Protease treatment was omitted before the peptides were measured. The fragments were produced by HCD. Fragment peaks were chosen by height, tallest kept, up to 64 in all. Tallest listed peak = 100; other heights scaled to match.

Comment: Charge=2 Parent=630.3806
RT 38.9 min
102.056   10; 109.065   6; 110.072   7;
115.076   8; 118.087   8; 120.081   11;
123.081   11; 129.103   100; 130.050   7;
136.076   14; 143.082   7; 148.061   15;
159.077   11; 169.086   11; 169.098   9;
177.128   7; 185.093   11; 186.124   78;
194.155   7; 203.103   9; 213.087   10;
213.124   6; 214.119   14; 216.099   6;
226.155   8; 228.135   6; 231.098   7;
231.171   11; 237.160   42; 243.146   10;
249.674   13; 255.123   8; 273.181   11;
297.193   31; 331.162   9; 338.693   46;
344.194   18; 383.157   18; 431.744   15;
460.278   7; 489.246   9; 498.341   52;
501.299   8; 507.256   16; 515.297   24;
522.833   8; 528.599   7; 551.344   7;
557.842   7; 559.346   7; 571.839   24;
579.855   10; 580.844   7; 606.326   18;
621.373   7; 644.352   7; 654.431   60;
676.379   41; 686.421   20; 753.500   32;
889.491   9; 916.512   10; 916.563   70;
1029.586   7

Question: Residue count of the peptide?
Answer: A total of 12 residues.

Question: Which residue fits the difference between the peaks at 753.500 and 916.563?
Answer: A difference of 163.063 is observed; it matches tyrosine (Y), residue mass 163.063.

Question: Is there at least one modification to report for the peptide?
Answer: No reportable modification.

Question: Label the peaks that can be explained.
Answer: y1 +V (118.087) | y2 +L (231.171) | y6 (654.431) | y7 +V (753.500) | y8 +Y (916.563) | y9 2+ +K (522.833) | y10 2+ +G (551.344) | y11 2+ +G (579.855) | b2 +TG (159.077) | b3 +G (216.099) | b4 +K (344.194) | b5 +Y (507.256) | b6 +V (606.326) | b10 (1029.586) | b10 2+ (515.297) | b11 2+ +L (571.839) | b5-H2O (489.246) | parent-H2O 2+ (621.373) | int(GGK) (243.146) | immonium Y (136.076)

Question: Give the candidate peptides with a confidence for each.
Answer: TGGKYVPRAVLV - 99%

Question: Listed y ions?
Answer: y1, y2, y6, y7, y8, y9, y10 and y11.